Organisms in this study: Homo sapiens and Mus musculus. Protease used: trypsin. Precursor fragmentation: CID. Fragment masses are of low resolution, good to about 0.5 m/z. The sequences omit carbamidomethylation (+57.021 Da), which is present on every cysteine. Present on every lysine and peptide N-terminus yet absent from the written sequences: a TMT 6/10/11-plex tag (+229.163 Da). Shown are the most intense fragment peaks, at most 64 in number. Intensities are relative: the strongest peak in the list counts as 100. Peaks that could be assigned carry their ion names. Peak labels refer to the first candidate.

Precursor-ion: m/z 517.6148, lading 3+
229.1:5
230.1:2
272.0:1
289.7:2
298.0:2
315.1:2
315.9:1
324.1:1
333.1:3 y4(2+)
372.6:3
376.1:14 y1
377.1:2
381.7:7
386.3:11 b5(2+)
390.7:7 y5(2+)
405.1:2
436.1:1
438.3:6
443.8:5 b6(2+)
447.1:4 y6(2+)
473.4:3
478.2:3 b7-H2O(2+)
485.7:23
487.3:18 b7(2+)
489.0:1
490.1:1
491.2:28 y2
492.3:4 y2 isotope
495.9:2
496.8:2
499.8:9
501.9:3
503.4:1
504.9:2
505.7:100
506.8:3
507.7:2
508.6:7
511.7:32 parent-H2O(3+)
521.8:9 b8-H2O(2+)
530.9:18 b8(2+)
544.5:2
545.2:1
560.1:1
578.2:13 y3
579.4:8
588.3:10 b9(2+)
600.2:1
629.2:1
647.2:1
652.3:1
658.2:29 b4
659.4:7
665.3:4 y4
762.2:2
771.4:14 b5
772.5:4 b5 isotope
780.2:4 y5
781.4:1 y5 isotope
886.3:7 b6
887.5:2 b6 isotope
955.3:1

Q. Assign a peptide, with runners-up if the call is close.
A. EEGIIDSSDK (confidence 99%)